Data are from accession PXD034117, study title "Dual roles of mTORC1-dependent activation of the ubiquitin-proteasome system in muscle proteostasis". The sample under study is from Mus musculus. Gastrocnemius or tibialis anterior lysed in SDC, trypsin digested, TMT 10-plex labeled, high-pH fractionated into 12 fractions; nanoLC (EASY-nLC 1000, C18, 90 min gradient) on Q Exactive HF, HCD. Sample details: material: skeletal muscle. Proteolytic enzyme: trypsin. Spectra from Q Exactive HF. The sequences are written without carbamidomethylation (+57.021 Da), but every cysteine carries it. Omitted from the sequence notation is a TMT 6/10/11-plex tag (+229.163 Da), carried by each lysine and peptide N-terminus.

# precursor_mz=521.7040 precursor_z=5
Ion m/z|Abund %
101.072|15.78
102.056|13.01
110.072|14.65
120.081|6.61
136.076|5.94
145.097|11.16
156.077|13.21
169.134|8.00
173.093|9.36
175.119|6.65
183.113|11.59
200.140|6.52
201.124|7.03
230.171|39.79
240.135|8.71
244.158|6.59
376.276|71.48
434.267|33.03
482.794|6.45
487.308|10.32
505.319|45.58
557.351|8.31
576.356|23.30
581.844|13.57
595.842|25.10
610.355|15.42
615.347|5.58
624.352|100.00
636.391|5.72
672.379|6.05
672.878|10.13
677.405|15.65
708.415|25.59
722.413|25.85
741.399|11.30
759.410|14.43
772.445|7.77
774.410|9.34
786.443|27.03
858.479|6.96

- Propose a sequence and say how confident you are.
  VLDRPGPPEGPVQVTGVTAEK (0.99)

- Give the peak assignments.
    101.07 immonium Q
  102.06 immonium E
  145.10 internal TA-CO
  173.09 internal TA
  183.11 internal VT-H2O
  201.12 internal VT
  230.17 tag ion
  244.16 y2-H2O++
  376.28 y1
  434.27 b6++
  482.79 b7++
  487.31 y2-H2O
  505.32 y2
  557.35 b3
  576.36 y3
  595.84 b9++
  615.35 b10-H2O++
  624.35 b10++
  672.88 b11++
  677.41 y4
  722.41 b12++
  786.44 b13++

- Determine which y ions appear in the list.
  y1, y2, y3 and y4.

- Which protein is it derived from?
  Titin (Ttn, A2ASS6), residues 25504 to 25524.

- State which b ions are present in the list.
  b3, b6, b7, b9, b10, b11, b12 and b13.

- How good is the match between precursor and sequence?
  That is an error of +5.7 ppm, since the calculated m/z is 521.7010.